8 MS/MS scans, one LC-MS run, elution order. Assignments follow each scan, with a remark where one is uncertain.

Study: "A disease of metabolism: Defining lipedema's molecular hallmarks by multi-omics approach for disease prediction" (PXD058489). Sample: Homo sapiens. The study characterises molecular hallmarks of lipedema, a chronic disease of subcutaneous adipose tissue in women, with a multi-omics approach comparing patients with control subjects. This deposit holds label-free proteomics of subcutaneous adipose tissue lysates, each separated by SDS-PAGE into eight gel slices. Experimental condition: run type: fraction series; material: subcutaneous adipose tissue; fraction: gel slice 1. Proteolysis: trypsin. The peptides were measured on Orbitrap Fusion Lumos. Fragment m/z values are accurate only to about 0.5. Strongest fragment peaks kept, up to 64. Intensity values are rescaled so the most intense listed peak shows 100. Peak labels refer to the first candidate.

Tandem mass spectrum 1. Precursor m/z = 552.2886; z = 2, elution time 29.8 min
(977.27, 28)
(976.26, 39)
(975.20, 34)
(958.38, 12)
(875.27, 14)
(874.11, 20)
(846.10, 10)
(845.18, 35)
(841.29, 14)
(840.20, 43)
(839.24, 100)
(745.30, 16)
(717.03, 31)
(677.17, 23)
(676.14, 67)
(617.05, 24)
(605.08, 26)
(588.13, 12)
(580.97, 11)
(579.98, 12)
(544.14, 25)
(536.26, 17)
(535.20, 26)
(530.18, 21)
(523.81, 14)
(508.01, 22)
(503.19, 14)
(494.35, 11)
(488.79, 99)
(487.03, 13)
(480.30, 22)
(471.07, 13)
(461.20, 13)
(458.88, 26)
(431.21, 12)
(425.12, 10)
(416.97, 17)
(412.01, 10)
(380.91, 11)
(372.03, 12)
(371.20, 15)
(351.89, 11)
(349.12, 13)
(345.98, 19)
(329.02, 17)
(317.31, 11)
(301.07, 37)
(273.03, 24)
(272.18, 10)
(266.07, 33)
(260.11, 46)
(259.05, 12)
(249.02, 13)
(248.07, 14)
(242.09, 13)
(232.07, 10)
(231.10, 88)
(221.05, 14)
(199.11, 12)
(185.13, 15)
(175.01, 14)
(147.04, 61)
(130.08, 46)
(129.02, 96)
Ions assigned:
y1-H2O: 129.02
y1: 147.04
y4: 487.03
y5: 544.14
b7: 617.05
y10: 975.20
Interpretation: KVSASSGDPQK
ID confidence: 0.60
Other candidates: KTEEIAQER [0.15]

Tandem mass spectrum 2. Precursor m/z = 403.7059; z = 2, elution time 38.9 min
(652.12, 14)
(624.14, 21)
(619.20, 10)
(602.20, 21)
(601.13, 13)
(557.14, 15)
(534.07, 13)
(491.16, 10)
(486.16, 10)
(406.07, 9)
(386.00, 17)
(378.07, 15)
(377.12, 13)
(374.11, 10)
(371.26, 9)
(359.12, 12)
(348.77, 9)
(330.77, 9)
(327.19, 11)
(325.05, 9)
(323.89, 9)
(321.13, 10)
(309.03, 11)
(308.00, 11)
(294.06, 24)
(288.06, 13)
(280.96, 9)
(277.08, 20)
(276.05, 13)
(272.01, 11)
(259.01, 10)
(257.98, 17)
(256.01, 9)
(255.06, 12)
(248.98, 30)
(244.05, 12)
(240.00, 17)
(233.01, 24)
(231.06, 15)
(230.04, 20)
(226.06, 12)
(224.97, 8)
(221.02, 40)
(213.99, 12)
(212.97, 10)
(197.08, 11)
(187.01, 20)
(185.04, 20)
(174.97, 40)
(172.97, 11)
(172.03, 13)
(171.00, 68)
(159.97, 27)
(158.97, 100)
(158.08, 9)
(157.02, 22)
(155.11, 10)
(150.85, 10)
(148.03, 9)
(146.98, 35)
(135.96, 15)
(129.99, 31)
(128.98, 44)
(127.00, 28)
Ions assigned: no assignments
Interpretation: no peptide assigned

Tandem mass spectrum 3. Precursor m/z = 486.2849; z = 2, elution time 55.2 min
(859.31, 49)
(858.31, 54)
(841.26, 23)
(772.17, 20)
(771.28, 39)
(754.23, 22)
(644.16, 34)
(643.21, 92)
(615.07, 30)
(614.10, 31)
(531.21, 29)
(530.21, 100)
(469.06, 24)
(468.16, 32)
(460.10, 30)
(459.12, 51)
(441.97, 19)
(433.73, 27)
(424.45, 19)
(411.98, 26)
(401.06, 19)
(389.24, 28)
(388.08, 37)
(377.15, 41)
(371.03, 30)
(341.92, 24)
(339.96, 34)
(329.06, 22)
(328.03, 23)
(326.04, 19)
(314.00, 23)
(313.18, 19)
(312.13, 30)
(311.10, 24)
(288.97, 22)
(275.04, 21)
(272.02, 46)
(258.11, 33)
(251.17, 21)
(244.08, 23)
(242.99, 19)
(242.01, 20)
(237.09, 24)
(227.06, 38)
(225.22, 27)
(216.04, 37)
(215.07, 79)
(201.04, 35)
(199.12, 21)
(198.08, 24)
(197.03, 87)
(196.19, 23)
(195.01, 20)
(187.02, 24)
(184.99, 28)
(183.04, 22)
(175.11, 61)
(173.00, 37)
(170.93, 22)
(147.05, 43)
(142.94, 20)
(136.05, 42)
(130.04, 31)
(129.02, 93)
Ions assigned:
a2: 173.00
y1: 175.11
b2-H2O: 183.04
b2: 201.04
y2: 288.97
b3-H2O: 311.10
b3: 329.06
y3: 388.08
y4: 459.12
y5: 530.21
y5 M+1: 531.21
y6: 643.21
y6 M+1: 644.16
y7: 771.28
y7 M+1: 772.17
y8: 858.31
Interpretation: ISQLAAVNR
ID confidence: 0.99
Elemental formula: C41H74N14O13
Cleavages seen: 8 of 8

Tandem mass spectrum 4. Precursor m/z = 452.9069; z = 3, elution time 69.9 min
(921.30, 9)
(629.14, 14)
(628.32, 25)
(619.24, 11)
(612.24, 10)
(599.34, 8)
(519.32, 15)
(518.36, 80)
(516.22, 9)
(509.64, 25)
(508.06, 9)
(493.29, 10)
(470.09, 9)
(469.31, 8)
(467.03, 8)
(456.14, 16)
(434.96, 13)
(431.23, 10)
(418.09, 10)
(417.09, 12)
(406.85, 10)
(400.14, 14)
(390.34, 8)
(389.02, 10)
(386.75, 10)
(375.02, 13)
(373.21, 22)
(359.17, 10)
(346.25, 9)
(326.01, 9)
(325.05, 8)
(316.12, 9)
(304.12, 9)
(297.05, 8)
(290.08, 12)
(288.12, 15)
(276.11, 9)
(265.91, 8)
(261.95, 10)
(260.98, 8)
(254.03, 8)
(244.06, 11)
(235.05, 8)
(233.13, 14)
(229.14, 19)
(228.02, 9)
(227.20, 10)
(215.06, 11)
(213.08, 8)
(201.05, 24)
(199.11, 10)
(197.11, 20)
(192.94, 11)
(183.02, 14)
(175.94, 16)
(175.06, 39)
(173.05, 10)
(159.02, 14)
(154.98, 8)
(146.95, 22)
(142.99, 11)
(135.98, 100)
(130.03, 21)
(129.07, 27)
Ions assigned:
imm Y: 135.98
b2: 159.02
y1: 175.06
y2: 288.12
b3-H2O: 304.12
y3: 359.17
y4: 456.14
y7++: 470.09
y8++: 518.36
y5: 619.24
y10++: 628.32
Interpretation: TGYPYRYPALR
ID confidence: 0.99
Elemental formula: C64H93N17O16
Cleavages seen: 9 of 10

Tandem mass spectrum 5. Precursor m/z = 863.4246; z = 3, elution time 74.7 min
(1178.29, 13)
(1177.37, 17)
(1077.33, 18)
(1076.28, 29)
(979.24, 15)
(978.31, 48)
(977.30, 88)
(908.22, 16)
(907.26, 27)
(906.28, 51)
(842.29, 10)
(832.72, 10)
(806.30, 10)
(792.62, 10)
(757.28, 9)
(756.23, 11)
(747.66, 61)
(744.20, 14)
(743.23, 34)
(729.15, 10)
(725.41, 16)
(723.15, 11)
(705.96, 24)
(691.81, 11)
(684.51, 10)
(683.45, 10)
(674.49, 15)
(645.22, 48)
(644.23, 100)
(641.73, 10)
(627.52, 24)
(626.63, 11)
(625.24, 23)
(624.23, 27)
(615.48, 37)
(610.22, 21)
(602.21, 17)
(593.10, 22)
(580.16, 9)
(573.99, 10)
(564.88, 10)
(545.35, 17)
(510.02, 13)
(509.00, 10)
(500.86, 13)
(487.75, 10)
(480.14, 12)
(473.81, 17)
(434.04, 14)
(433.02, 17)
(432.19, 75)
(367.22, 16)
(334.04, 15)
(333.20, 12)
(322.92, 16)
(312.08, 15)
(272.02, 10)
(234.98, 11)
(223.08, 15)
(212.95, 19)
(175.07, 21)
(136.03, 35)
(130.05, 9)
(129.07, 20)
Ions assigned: no assignments
Interpretation: none found

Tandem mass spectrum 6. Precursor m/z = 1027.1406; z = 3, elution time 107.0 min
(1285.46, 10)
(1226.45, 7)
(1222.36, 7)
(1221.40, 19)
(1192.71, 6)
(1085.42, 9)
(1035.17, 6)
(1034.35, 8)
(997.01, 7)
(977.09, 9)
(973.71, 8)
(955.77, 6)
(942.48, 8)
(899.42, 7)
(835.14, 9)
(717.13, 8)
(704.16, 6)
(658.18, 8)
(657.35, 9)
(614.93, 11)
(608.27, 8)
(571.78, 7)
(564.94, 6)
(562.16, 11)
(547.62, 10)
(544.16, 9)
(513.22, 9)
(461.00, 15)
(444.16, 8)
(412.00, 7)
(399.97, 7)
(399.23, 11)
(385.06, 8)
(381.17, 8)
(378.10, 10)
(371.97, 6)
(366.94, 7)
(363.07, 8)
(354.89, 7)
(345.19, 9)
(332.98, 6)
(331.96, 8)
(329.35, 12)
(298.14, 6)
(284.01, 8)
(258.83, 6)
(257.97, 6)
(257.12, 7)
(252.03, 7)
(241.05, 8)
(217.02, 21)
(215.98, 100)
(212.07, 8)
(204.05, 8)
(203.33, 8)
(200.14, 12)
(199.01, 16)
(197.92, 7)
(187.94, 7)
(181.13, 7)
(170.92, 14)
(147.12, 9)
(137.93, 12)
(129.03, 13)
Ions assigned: no assignments
Interpretation: no peptide assigned

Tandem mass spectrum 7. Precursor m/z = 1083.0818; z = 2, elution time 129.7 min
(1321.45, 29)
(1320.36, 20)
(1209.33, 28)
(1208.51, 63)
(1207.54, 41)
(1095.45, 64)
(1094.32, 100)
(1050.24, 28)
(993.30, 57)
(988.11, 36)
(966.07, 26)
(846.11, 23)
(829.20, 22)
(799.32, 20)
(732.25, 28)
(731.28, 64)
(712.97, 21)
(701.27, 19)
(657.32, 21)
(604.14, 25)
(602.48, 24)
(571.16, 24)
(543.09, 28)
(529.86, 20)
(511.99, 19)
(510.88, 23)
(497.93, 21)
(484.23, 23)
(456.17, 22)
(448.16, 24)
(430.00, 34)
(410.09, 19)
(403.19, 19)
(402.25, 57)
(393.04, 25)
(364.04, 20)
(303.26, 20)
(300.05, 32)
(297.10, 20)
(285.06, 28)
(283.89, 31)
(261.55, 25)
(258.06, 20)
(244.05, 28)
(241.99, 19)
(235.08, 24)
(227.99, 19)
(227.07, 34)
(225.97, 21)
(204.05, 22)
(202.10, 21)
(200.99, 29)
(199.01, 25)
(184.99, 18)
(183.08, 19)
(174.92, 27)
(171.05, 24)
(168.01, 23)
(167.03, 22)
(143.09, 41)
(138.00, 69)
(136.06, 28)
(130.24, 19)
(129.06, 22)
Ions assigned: no assignments
Interpretation: unknown

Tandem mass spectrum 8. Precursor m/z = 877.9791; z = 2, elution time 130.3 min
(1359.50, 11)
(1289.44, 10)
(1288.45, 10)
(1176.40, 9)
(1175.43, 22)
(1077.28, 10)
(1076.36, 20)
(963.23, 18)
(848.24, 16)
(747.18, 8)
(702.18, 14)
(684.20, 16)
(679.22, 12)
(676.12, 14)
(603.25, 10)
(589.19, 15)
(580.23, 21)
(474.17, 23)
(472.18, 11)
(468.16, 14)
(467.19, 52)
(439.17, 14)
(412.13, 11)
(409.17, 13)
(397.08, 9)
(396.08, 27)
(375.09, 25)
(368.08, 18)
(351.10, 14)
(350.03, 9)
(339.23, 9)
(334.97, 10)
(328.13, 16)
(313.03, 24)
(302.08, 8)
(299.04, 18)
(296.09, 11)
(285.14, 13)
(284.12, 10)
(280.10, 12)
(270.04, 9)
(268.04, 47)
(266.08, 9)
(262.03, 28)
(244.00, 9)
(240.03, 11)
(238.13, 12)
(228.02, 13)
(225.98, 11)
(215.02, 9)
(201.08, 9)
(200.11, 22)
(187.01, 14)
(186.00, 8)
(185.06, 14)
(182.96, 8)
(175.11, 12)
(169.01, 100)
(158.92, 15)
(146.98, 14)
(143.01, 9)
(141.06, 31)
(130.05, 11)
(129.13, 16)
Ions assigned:
y1: 175.11
a3: 240.03
y2-H2O: 244.00
y2: 262.03
b3: 268.04
a4: 368.08
y3: 375.09
b4: 396.08
b4 M+1: 397.08
a5: 439.17
b5: 467.19
b5 M+1: 468.16
y4: 474.17
y5: 603.25
y12: 1288.45
y12 M+1: 1289.44
y13: 1359.50
Interpretation: GPLKAGEQRAGSEVISR
ID confidence: 0.99
Elemental formula: C73H127N25O25
Cleavages seen: 8 of 16